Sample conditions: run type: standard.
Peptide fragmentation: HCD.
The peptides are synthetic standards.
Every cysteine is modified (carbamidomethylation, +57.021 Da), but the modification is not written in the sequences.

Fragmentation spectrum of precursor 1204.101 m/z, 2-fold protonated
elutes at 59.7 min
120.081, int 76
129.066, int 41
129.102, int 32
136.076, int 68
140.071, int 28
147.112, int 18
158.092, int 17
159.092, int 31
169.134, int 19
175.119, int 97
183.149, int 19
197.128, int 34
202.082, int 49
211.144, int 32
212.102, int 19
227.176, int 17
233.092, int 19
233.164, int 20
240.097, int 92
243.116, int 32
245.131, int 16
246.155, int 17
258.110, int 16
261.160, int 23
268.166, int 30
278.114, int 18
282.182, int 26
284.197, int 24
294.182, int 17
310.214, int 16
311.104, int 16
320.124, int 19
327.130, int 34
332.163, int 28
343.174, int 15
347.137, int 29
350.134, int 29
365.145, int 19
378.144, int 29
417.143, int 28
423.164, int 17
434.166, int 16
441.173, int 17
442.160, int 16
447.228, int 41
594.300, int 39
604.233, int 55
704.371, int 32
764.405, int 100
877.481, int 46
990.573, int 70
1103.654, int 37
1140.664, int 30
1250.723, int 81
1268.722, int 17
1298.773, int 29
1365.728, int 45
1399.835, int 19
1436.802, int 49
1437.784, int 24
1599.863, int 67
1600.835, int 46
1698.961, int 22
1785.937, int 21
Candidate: EQSNYSVYADFILLGLFSNAR [99%]
Modified residues: none | Calculated mass: 2406.1856 Da | Matched intensity: 63% | Backbone bonds with an ion: 14 of 20 | Measured neutral mass: 2406.187 Da | Order taken from the database: E1-Q2, S3-Y5, S6-V7, G15-L16, S18-N19
What each peak is:
- 120.081: imm. F
- 136.076: imm. Y
- 158.092: y1-NH3
- 175.119: y1
- 202.082: internal SN
- 227.176: internal IL
- 233.164: internal FI-CO
- 240.097: b2-H2O
- 246.155: y2
- 258.110: b2
- 261.160: internal FI
- 278.114: internal NY
- 284.197: internal LLG
- 327.130: b3-H2O
- 343.174: y3-NH3
- 347.137: internal SNY-H2O
- 350.134: internal YAD
- 365.145: internal SNY
- 441.173: b4-H2O
- 442.160: b4-NH3
- 447.228: y4
- 594.300: y5
- 604.233: b5-H2O
- 764.405: y7
- 877.481: y8
- 990.573: y9
- 1103.654: y10
- 1250.723: y11
- 1365.728: y12
- 1436.802: y13
- 1599.863: y14
- 1785.937: y16